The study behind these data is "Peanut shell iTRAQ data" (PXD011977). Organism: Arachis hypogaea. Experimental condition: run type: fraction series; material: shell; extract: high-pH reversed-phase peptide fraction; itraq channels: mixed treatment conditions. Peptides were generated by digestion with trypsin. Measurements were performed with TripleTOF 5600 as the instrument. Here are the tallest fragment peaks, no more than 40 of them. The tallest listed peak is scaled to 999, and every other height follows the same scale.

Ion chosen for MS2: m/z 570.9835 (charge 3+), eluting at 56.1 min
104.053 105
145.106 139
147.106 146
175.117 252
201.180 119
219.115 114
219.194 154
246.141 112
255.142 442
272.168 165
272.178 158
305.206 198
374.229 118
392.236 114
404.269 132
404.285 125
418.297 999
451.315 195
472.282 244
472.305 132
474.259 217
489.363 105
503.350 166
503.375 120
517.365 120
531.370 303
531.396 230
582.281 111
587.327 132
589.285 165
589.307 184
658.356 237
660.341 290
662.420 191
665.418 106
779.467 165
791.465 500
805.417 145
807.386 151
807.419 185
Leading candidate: [iTRAQ8plex]-IIMELFADTTPR
Reliability: 0.99
PTMs: an iTRAQ 8-plex tag on the N-terminus; Molecular formula: C70[13C]7H127N18[15N]O22S; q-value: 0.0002; Neutral mass: 1709.929 Da; Order not fixed by the main ion series: none
Assignments:
* 104.053 = M immonium
* 175.117 = y1
* 255.142 = y2-NH3
* 272.168 = y2
* 418.297 = b1
* 474.259 = y4
* 503.375 = a2
* 531.370 = b2
* 582.281 = y10-NH3^2+
* 589.285 = y5
* 660.341 = y6
* 662.420 = b3
* 791.465 = b4
* 807.386 = y7